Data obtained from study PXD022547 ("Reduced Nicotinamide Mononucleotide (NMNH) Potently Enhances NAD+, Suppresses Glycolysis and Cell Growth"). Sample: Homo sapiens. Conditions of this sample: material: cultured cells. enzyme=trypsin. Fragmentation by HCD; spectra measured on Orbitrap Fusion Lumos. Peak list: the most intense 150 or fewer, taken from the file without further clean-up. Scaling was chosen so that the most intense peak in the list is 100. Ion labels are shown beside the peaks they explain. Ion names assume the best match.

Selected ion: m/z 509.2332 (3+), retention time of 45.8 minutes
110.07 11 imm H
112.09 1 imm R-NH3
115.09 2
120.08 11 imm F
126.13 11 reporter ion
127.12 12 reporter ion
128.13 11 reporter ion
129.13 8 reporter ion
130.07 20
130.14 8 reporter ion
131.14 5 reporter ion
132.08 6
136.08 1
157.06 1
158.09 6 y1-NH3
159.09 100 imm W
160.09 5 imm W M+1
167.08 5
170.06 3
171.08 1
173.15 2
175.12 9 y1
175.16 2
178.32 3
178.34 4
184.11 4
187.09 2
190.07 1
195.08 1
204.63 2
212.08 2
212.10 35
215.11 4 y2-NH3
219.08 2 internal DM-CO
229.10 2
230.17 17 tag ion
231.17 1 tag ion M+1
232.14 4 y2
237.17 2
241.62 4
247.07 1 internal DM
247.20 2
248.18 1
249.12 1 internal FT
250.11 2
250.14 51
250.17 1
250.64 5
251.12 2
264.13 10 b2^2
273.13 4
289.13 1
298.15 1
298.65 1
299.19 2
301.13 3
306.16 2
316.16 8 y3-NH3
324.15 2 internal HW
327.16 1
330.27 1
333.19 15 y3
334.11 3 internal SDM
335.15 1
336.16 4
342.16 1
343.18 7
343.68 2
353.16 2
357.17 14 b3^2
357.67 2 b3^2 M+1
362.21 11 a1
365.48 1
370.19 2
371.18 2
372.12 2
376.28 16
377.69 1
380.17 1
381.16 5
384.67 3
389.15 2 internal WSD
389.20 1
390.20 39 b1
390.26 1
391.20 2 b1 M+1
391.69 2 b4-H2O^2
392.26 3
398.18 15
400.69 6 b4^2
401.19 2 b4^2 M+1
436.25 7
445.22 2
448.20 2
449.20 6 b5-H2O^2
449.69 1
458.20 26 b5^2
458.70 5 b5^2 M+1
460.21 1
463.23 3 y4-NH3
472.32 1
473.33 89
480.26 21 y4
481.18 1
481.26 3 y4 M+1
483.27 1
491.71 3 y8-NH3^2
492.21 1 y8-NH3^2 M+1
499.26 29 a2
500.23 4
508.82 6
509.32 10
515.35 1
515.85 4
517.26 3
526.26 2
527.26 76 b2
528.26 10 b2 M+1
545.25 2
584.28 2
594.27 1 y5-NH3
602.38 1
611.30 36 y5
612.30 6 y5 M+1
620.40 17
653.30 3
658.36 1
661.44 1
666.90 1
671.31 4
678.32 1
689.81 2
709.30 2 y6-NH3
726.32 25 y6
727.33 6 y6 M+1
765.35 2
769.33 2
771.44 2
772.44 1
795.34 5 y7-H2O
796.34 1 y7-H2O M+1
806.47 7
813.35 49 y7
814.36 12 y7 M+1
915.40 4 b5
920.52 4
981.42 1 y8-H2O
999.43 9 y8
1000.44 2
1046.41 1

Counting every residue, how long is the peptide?
Number of residues: 10.

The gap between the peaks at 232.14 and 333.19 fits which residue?
The observed gap, 101.05, agrees with the residue mass of threonine (T), 101.05.

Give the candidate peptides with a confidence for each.
#1 [+229.1629]-C[+57.0215]HWSDMFTGR	99%